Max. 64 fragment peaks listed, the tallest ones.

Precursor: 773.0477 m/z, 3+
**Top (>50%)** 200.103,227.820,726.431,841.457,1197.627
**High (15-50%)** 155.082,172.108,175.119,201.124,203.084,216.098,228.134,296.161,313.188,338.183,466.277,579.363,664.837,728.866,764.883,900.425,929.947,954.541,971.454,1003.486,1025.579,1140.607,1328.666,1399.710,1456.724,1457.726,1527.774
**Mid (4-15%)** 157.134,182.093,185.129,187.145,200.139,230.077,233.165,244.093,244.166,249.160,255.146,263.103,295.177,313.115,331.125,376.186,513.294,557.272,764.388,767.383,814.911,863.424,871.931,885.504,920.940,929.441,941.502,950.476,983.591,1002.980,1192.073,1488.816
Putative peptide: QALFDNTAGAMGDALDFIKYR (confidence 0.99)
Elemental formula: C103H157N27O32S | Intensity explained: 79% | Bond coverage: 19 of 20 | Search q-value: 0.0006
Assignments: 157.13 AL-CO internal, 172.11 a2, 175.12 y1, 182.09 b2-H2O, 185.13 AL internal, 200.10 b2, 203.08 AM internal, 216.10 NT internal, 230.08 DN internal, 244.09 GDA internal, 263.10 FD internal, 295.18 b3-H2O, 296.16 b3-NH3, 313.12 DNT-H2O internal, 313.19 b3, 331.13 DNT internal, 338.18 y2, 376.19 LFD internal, 466.28 y3, 513.29 y8^2+, 557.27 b5-H2O, 579.36 y4, 664.84 y11^2+, 726.43 y5, 728.87 y13^2+, 764.39 y14^2+, 814.91 y15^2+, 841.46 y6, 863.42 y16-NH3^2+, 871.93 y16^2+, 900.43 b9-H2O, 920.94 y17-NH3^2+, 929.44 y17^2+, 929.95 y17^2+ isotope, 954.54 y7, 971.45 b10-H2O, 1002.98 y18^2+, 1003.49 y18^2+ isotope, 1025.58 y8, 1140.61 y9, 1197.63 y10, 1328.67 y11, 1399.71 y12, 1456.72 y13, 1457.73 y13 isotope, 1527.77 y14

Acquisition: Digest: trypsin. Spectra from Orbitrap Exploris 240.